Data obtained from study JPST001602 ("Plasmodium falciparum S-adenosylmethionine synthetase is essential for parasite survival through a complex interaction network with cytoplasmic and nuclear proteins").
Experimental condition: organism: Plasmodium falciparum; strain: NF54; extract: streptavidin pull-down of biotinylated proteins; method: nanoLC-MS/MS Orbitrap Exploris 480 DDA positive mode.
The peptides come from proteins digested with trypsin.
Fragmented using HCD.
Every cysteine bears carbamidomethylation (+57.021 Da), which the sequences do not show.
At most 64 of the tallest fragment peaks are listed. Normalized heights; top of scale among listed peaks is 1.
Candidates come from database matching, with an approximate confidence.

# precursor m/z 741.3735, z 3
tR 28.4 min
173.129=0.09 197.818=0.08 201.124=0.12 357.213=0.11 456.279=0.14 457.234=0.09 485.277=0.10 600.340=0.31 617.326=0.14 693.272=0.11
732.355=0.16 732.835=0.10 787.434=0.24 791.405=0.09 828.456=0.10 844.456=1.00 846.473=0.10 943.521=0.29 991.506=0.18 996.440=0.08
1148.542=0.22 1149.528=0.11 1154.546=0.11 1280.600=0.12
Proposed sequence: VEKVPDSTYEMVGGLDQQVK
Posterior probability: 90%
Modifications: none
Elemental formula: C96H156N24O34S
Monoisotopic mass: 2221.0936 Da
Intensity explained: 59%
Observed mass: 2221.099 Da
Peak labels: 201.12: a2, 357.21: b3, 456.28: b4, 485.28: y4-NH3, 617.33: y5, 693.27: int. PDSTYE, 787.43: y7, 844.46: y8, 943.52: y9, 1148.54: b10